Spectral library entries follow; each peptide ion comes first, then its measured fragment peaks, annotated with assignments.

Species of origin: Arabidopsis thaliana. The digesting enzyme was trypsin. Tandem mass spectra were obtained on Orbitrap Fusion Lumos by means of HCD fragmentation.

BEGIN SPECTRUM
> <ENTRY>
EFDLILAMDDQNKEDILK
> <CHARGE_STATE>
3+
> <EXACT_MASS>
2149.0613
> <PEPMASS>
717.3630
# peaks
159.091: 17.29%
165.102: 50.65%
171.112: 15.37%
175.119: 17.14%
178.352: 43.19%
183.149: 15.97%
185.128: 16.83%
185.164: 30.04%
199.180: 35.51%
201.123: 25.50%
207.079: 41.07%
213.159: 17.74%
215.139: 16.09%
226.118: 17.43%
227.175: 24.28%
229.118: 26.17%
231.113: 41.61%
233.164: 30.42%
249.123: 64.00% <a2>
259.107: 51.14% <b2-H2O>
260.196: 35.05% <y2>
261.159: 30.34%
276.134: 59.26%
333.156: 28.19%
342.202: 23.95% <internal DLI>
374.134: 59.48% <b3-H2O>
392.145: 29.71% <b3>
459.223: 34.37%
470.256: 20.41%
484.254: 15.09%
487.219: 40.41% <b4-H2O>
543.790: 21.43%
600.314: 18.53% <b5-H2O>
609.308: 16.12% <y10^2>
674.825: 49.26% <y11^2>
689.375: 17.39%
690.384: 21.64%
692.373: 23.92%
710.345: 76.47% <y12^2>
765.397: 15.41%
766.886: 100.00% <y13^2>
797.403: 15.36%
823.430: 41.56% <y14^2>
839.443: 35.68%
854.425: 16.91%
859.484: 21.38% <y7>
911.469: 18.91%
937.496: 21.38% <y16^2>
937.984: 17.27%
950.466: 20.11%
952.524: 29.06%
967.500: 48.18%
1002.513: 22.43% <y17-NH3^2>
1018.561: 17.29%
1086.564: 15.66%
1102.560: 24.29% <y9>
1114.570: 63.51%
1158.599: 66.29%
1160.492: 27.61%
1217.601: 34.61% <y10>
1227.644: 19.65%
1273.574: 25.34% <b11-H2O>
1348.646: 25.45% <y11>
1419.675: 24.44% <y12>
END SPECTRUM
Estimated probability: 99%

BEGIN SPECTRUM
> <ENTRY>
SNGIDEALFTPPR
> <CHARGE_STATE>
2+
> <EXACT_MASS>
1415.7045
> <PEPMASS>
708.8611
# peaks
129.102: 25.32%
133.043: 8.51%
136.076: 36.45%
143.118: 9.96%
147.113: 15.20%
155.081: 11.46%
157.061: 8.25%
172.108: 9.58%
175.053: 11.02%
175.119: 22.79% <y1>
178.356: 19.32%
185.056: 8.28% <b2-NH3>
185.128: 11.54% <internal AL>
200.103: 11.02%
202.082: 37.79% <b2>
207.112: 8.56%
229.118: 9.23% <internal ID>
235.107: 8.17%
241.093: 8.70% <b3-H2O>
245.076: 8.98% <internal DE>
259.104: 74.27% <b3>
261.159: 8.84% <internal LF>
268.166: 12.04%
276.065: 9.89%
309.156: 9.78%
310.175: 8.40%
313.187: 39.70%
316.114: 15.36% <internal DEA>
326.182: 11.73%
327.167: 25.90%
339.132: 9.31%
344.193: 10.16%
352.199: 18.70% <y3-NH3>
369.225: 100.00% <y3>
429.253: 8.04%
440.289: 9.77%
470.273: 39.14% <y4>
502.337: 8.09%
519.221: 9.78%
570.301: 8.98%
603.761: 8.37%
617.342: 51.42% <y5>
650.323: 9.15%
702.415: 13.57%
730.426: 43.73% <y6>
738.854: 15.28%
795.403: 13.12%
801.464: 47.80% <y7>
815.502: 9.10%
830.463: 21.31%
856.449: 9.12%
865.418: 18.71%
873.468: 30.44%
877.419: 9.28%
930.498: 34.79% <y8>
944.530: 9.50%
964.472: 8.70%
991.520: 70.95%
1045.532: 92.63% <y9>
1051.518: 10.71%
1130.599: 14.79%
1158.615: 11.17% <y10>
1215.637: 25.54% <y11>
1316.673: 9.05%
END SPECTRUM
Estimated probability: 99%

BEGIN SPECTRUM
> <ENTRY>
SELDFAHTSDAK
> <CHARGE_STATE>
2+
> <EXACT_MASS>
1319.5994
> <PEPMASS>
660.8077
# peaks
120.081: 8.39% <imm. F>
126.055: 4.48%
129.102: 26.20% <y1-H2O>
130.086: 10.89% <y1-NH3>
147.113: 22.97% <y1>
154.050: 8.53%
171.077: 11.03%
185.165: 6.10%
189.087: 59.77% <a2>
200.140: 19.10% <y2-H2O>
201.124: 9.34% <y2-NH3>
213.160: 4.17%
217.082: 100.00% <b2>
218.150: 60.35% <y2>
228.135: 6.65%
229.119: 8.85% <internal LD>
239.115: 4.69% <internal HT>
330.167: 10.60% <b3>
420.210: 13.81% <y4>
423.164: 4.47%
438.715: 9.03% <y8^2>
441.174: 13.77% <internal HTSD>
445.195: 15.54% <b4>
471.203: 6.23% <internal DFAH>
496.230: 11.40% <y9^2>
512.212: 11.80%
521.258: 28.59% <y5>
544.263: 4.38% <y10-NH3^2>
552.771: 25.93% <y10^2>
572.249: 4.74%
584.283: 4.94%
639.348: 4.26%
640.308: 9.91% <y6-H2O>
641.286: 4.73% <y6-NH3>
651.808: 5.39% <prec-H2O^2>
658.317: 38.45% <y6>
685.332: 4.99%
711.343: 5.98% <y7-H2O>
729.354: 38.40% <y7>
772.364: 4.70% <a7>
774.308: 9.31%
779.380: 5.10%
800.361: 6.42% <b7>
845.348: 6.67%
858.408: 5.32% <y8-H2O>
876.423: 33.76% <y8>
881.390: 4.44%
887.393: 11.31%
894.407: 5.93%
901.407: 4.47% <b8>
920.414: 4.38%
933.449: 4.12%
958.427: 4.99%
973.442: 7.60% <y9-H2O>
991.450: 49.17% <y9>
996.414: 5.12%
1023.449: 5.11%
1085.456: 6.76% <b10-H2O>
1086.494: 7.16%
1087.519: 4.39%
1094.490: 9.63%
1103.465: 21.04% <b10>
1104.519: 33.94%
1174.502: 5.64% <b11>
END SPECTRUM
Estimated probability: 99%

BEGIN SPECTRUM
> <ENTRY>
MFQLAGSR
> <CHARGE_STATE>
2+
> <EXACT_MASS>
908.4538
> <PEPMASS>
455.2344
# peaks
101.071: 17.27% <imm. Q>
102.055: 10.46%
104.053: 19.51% <imm. M>
110.071: 12.16%
120.081: 29.57% <imm. F>
129.102: 92.68%
130.086: 7.35%
136.076: 21.79%
143.118: 10.09%
147.113: 13.21%
155.082: 6.56%
158.093: 4.86% <y1-NH3>
159.092: 10.27%
173.129: 21.97%
175.119: 23.95% <y1>
178.351: 6.83%
187.145: 6.17%
197.128: 6.22%
199.108: 6.27%
199.181: 7.07%
201.124: 7.68%
206.100: 12.92%
211.145: 5.32%
221.103: 9.93%
221.129: 10.19%
230.129: 4.81%
249.098: 46.36%
251.122: 48.27% <a2>
251.150: 4.32%
255.146: 6.68%
267.109: 44.63%
272.172: 5.71%
276.135: 10.39%
279.117: 7.97% <b2>
291.193: 6.50%
304.162: 6.54%
307.175: 13.13% <y6-H2O^2>
319.173: 14.06% <y3>
355.240: 13.79%
362.183: 6.62%
371.241: 4.70%
380.193: 19.69%
390.210: 31.20% <y4>
396.215: 4.24%
407.175: 7.79% <b3>
430.748: 4.91%
436.231: 4.81%
448.231: 5.79%
490.242: 11.32%
503.294: 43.85% <y5>
515.298: 5.69%
532.325: 95.51%
547.301: 4.24%
551.257: 7.32%
581.378: 100.00%
613.344: 4.28% <y6-H2O>
614.327: 12.56% <y6-NH3>
631.352: 49.61% <y6>
645.409: 27.61%
682.324: 4.81%
685.373: 7.62%
709.472: 9.38%
740.340: 14.26%
778.421: 18.33% <y7>
END SPECTRUM
Estimated probability: 99%